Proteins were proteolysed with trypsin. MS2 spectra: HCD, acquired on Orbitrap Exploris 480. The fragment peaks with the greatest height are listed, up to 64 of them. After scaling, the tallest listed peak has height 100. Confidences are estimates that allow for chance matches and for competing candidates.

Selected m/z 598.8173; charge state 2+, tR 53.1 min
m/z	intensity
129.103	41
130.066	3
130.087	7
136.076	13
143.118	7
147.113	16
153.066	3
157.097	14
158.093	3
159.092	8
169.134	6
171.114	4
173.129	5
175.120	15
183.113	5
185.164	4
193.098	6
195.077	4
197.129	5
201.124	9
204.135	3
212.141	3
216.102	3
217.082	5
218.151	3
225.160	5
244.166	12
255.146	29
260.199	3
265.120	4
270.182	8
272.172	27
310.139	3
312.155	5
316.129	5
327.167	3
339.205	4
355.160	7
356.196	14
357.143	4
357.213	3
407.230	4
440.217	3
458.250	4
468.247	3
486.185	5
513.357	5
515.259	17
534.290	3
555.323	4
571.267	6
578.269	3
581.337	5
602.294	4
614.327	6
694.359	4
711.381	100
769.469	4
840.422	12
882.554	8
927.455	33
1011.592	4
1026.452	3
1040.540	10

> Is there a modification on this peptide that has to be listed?
No modification to report.

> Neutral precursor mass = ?
1195.620 Da, found by subtracting 1.00728 from the m/z and multiplying the difference by 2.

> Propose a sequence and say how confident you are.
GVLSEPVGGEPR [near certain, 99%]

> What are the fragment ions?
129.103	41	a2
130.066	3	?
130.087	7	?
136.076	13	?
143.118	7	?
147.113	16	?
153.066	3	?
157.097	14	b2
158.093	3	y1-NH3
159.092	8	?
169.134	6	int PV-CO
171.114	4	?
173.129	5	int LS-CO
175.120	15	y1
183.113	5	int LS-H2O
185.164	4	?
193.098	6	?
195.077	4	?
197.129	5	int PV
201.124	9	int LS
204.135	3	?
212.141	3	?
216.102	3	?
217.082	5	int SE
218.151	3	?
225.160	5	?
244.166	12	?
255.146	29	y2-NH3
260.199	3	?
265.120	4	?
270.182	8	b3
272.172	27	y2
310.139	3	?
312.155	5	?
316.129	5	?
327.167	3	?
339.205	4	b4-H2O
355.160	7	?
356.196	14	y7++
357.143	4	?
357.213	3	b4
407.230	4	?
440.217	3	int PVGGE
458.250	4	?
468.247	3	b5-H2O
486.185	5	?
513.357	5	?
515.259	17	y5
534.290	3	?
555.323	4	?
571.267	6	?
578.269	3	?
581.337	5	?
602.294	4	?
614.327	6	y6
694.359	4	y7-NH3
711.381	100	y7
769.469	4	?
840.422	12	y8
882.554	8	?
927.455	33	y9
1011.592	4	?
1026.452	3	?
1040.540	10	y10

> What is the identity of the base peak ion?
The peak at m/z 711.381 belongs to y7, i.e. the last 7 residues (PVGGEPR), charge 1+.

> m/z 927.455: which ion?
m/z 927.455 is due to y9, that is, the last 9 residues (SEPVGGEPR), charge 1+.

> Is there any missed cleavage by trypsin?
No site was missed.